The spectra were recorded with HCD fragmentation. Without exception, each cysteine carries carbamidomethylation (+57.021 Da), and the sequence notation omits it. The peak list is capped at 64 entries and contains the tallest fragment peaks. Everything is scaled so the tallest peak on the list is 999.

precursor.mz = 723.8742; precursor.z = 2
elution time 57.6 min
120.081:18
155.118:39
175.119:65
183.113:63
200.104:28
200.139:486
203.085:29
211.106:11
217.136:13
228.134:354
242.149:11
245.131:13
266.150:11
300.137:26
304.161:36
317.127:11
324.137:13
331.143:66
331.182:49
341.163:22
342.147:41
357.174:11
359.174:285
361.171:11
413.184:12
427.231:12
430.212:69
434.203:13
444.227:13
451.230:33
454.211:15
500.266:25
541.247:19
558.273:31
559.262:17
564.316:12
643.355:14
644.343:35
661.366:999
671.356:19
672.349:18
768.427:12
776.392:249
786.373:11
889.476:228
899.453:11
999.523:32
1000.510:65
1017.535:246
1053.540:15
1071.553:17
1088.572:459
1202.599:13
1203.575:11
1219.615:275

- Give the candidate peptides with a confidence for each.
  NLMAQLDPLFER
ID confidence: firm, 99%

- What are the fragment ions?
  120.081 immonium F | 175.119 y1 | 200.104 int. AQ | 200.139 a2 | 203.085 int. MA | 211.106 b2-NH3 | 217.136 int. LM-CO | 228.134 b2 | 242.149 int. QL | 245.131 int. LM | 304.161 y2 | 331.143 int. MAQ | 331.182 a3 | 341.163 b3-H2O | 342.147 b3-NH3 | 357.174 int. QLD | 359.174 b3 | 413.184 b4-NH3 | 430.212 b4 | 434.203 y3-NH3 | 444.227 int. LMAQ | 451.230 y3 | 500.266 y8-H2O^2 | 541.247 b5-NH3 | 558.273 b5 | 564.316 y4 | 643.355 y5-H2O | 644.343 y5-NH3 | 661.366 y5 | 671.356 b6 | 776.392 y6 | 889.476 y7 | 999.523 y8-H2O | 1000.510 y8-NH3 | 1017.535 y8 | 1071.553 y9-NH3 | 1088.572 y9 | 1219.615 y10

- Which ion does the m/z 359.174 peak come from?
  Assignment for m/z 359.174: b3, i.e. the first 3 residues (NLM), charge 1+.

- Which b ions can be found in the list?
  b2, b3, b4, b5 and b6.